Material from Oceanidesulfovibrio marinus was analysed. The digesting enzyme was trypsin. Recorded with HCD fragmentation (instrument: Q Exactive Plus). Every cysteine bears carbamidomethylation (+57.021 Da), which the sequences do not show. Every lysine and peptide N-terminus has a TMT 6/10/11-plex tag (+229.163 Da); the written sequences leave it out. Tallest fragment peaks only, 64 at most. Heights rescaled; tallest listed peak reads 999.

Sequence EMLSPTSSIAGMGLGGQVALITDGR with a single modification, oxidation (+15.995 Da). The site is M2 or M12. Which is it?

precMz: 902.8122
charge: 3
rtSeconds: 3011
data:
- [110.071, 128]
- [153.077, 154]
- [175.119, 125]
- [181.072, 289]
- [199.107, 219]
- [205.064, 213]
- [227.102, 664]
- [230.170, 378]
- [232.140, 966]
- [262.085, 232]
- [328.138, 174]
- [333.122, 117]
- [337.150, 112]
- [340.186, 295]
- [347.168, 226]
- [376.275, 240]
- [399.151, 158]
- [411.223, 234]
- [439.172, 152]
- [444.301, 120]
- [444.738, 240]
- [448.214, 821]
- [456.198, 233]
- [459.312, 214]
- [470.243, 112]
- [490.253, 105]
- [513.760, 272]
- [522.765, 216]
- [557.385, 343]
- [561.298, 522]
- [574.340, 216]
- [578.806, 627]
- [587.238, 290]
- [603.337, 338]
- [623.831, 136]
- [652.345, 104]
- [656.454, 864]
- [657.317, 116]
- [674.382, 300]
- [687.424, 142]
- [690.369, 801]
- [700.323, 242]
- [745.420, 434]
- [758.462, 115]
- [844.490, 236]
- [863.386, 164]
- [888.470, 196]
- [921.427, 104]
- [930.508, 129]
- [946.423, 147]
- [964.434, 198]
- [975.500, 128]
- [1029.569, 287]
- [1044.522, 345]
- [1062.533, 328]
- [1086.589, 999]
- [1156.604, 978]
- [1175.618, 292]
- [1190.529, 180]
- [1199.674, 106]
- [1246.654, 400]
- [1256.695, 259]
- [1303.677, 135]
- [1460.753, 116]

Looking at b3 at 603.337, b4 at 690.369 and b10 at 1246.654, the match is with M12, not with M2. Position of the modification: M12. Written out: EMLSPTSSIAGM[+15.9949]GLGGQVALITDGR.

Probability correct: 90%
Interpreted peaks:
175.119  y1
199.107  internal PT
205.064  internal GM[+15.9949]
230.170  cleaved tag
232.140  y2
262.085  internal GM[+15.9949]G
333.122  internal AGM[+15.9949]G
347.168  y3
448.214  y4
490.253  b2
561.298  y5
603.337  b3
674.382  y6
690.369  b4
745.420  y7
844.490  y8
888.470  b6
975.500  b7
1029.569  y10
1044.522  b8-H2O
1062.533  b8
1086.589  y11
1175.618  b9
1199.674  y12
1246.654  b10
1256.695  y13
1303.677  b11
1460.753  y15